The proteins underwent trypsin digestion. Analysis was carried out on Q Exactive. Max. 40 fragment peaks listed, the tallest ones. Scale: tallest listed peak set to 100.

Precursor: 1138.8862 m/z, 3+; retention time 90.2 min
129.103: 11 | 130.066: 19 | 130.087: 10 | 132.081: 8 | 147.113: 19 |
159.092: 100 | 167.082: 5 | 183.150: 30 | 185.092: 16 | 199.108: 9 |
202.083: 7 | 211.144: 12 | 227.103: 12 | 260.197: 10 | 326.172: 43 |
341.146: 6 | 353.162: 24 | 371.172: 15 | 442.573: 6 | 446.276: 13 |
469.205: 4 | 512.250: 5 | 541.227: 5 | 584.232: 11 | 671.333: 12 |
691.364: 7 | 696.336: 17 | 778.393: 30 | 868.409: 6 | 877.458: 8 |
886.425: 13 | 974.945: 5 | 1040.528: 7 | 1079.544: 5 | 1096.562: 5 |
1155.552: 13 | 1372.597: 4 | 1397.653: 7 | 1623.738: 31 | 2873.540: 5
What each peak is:
| m/z | ion |
|---|---|
| 147.11 | y1 |
| 260.20 | y2 |
| 446.28 | y3 |
| 691.36 | y5 |
| 778.39 | y6 |
| 877.46 | y7 |
| 1040.53 | y8 |
| 1155.55 | y9 |
| 1397.65 | y11 |
| 1623.74 | y13 |
| 671.33 | b7 |
| 886.43 | b9 |
| 1096.56 | b11 |
| 129.10 | y1-H2O |
| 130.09 | y1-NH3 |
| 512.25 | y8-NH3^2+ |
| 541.23 | b6-NH3 |
| 868.41 | b9-H2O |
| 1079.54 | b11-NH3 |
| 167.08 | internal-PS-H2O |
| 183.15 | internal-PI-CO |
| 185.09 | internal-PS |
| 199.11 | internal-TP |
| 202.08 | internal-SN |
| 211.14 | internal-PI |
| 227.10 | internal-PE |
| 326.17 | internal-PID |
| 341.15 | internal-PEN |
| 353.16 | internal-PSW-H2O |
| 371.17 | internal-PSW |
| 469.21 | internal-PENQ |
| 584.23 | internal-PENQD |
| 696.34 | internal-PSWPID |
| 159.09 | immonium W |
Assignment: VATDGNINTPIPSWPIDPENQDYVSNMWIK
Match probability: 90%
Lower-ranked matches: none close
Elemental formula: C153H228N38O49S
Monoisotopic mass: 3413.6238 Da
Share of listed intensity explained: 92%
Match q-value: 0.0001
Source protein: Ig-like domain-containing protein (HMPREF9195_01375, A0AA87TGB8)